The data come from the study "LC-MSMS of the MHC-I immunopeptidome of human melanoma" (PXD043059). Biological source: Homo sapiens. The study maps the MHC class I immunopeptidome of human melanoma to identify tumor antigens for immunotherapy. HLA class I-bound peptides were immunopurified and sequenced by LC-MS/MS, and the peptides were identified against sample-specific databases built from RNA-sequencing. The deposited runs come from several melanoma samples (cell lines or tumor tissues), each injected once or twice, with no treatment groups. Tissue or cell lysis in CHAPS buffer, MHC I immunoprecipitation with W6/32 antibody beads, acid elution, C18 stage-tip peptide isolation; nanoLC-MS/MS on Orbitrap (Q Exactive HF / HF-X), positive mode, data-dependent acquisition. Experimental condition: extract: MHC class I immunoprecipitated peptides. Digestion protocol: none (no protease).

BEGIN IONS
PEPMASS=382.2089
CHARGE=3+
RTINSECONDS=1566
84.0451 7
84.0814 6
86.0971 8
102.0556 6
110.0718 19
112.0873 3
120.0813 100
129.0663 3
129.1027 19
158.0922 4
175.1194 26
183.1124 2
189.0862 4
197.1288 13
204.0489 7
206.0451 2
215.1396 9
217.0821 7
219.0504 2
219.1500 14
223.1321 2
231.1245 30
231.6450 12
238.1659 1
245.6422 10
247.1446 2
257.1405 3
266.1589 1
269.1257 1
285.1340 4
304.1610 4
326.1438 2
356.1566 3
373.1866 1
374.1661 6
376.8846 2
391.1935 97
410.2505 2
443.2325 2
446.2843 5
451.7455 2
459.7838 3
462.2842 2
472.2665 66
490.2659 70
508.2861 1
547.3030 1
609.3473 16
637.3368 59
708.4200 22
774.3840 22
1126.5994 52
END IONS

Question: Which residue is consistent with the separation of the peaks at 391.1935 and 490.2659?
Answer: The gap comes to 99.0724. The residue that fits is valine (V), residue mass 99.0684.

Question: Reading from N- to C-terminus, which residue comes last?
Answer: The residue is arginine (R).

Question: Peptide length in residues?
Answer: It contains 9 residues.

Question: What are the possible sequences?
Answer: EIKHFVSER
Confidence in the match: confident, 99%

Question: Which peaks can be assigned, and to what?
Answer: 84.0451 -> E-H2O immonium, 84.0814 -> K-NH3 immonium, 86.0971 -> L/I immonium, 102.0556 -> a1, 110.0718 -> H immonium, 112.0873 -> R-NH3 immonium, 120.0813 -> F immonium, 158.0922 -> y1-NH3, 175.1194 -> y1, 189.0862 -> internal SE-CO, 215.1396 -> a2, 217.0821 -> internal SE, 219.1500 -> internal FV-CO, 238.1659 -> internal KH-CO, 245.6422 -> b4-H2O++, 247.1446 -> internal FV, 257.1405 -> internal HF-CO, 266.1589 -> internal KH, 285.1340 -> internal HF, 304.1610 -> y2, 373.1866 -> y3-H2O, 374.1661 -> y3-NH3, 391.1935 -> y3, 443.2325 -> y7-NH3++, 451.7455 -> y7++, 490.2659 -> y4, 508.2861 -> b4, 637.3368 -> y5, 774.3840 -> y6